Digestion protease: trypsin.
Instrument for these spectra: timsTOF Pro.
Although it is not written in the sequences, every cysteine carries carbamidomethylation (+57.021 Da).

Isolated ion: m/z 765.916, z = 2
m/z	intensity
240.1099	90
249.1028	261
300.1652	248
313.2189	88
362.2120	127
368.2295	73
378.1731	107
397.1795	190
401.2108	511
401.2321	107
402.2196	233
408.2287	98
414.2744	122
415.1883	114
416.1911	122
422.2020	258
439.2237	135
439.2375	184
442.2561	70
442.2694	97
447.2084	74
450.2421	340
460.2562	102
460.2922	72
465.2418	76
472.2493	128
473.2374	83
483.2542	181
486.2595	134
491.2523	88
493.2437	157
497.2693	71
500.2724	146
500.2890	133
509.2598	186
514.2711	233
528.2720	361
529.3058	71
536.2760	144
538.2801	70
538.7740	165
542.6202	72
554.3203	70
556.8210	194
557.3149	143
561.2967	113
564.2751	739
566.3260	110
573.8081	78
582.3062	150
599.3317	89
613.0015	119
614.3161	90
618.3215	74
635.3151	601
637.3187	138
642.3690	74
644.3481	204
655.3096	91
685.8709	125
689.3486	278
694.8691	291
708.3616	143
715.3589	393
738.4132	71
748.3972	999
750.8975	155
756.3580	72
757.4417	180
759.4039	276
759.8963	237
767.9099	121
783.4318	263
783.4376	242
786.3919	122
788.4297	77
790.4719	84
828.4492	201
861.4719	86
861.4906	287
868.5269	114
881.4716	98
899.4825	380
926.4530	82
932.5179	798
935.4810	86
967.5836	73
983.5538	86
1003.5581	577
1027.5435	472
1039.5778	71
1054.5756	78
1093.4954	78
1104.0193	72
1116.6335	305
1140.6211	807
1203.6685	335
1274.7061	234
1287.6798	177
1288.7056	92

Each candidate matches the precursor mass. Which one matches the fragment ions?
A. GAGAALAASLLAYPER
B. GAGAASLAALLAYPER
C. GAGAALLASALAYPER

The answer is B, GAGAASLAALLAYPER.

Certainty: 0.99
Peak labels: 748.40 = y6+; 932.52 = y8+; 564.28 = y4+; 635.32 = y5+; 1003.56 = y9+; 401.21 = y3+; 528.27 = b7+; 1203.67 = y11+; 1116.63 = y10+; 861.49 = y7+; 783.44 = b10+; 1274.71 = y12+; 397.18 = b6-H2O+; 415.19 = b6+